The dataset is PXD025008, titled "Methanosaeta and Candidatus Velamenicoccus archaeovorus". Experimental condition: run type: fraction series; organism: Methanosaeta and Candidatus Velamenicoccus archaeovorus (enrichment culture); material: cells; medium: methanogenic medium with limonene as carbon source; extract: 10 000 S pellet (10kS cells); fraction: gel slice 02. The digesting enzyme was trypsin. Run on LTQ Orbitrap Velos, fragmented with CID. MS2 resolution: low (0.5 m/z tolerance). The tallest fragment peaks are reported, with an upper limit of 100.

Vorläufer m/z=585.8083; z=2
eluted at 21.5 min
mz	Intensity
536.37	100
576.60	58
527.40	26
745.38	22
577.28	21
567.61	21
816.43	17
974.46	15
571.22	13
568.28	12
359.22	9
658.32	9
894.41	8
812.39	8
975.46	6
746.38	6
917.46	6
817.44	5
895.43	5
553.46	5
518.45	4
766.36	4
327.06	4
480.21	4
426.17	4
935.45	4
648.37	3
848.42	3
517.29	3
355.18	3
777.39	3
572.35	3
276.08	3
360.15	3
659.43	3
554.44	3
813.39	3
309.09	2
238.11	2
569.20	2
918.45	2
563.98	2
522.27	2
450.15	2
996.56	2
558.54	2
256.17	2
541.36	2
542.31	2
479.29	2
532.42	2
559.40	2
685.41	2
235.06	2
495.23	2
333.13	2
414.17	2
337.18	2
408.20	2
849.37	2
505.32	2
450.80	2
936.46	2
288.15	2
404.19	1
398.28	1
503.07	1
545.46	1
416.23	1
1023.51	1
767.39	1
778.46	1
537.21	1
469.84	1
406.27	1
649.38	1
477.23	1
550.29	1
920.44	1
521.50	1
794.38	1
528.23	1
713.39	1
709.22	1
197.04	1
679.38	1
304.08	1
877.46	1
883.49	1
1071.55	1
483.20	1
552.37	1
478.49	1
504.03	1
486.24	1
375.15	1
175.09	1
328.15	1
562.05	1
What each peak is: 359.22 y3 +AIR, 571.22 y5 +PD, 658.32 y6 +S, 745.38 y7 +S, 816.43 y8 +A, 917.46 y9 +T, 974.46 y10 +G, 536.37 y11^2 +P, 355.18 b4, 426.17 b5 +A, 812.39 b9, 996.56 b11 +AI, 527.40 y11-H2O^2, 576.60 parent-H2O^2, 360.15 y3 M+1, 659.43 y6 M+1, 746.38 y7 M+1, 813.39 b9 M+1, 817.44 y8 M+1, 918.45 y9 M+1, 975.46 y10 M+1
Proposed peptide: VPGTASSPDAIR, very high, 99%
Molecular formula: C49H83N15O18 | Monoisotopic mass: 1169.6041 Da | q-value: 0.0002 | Measured neutral mass: 1169.602 Da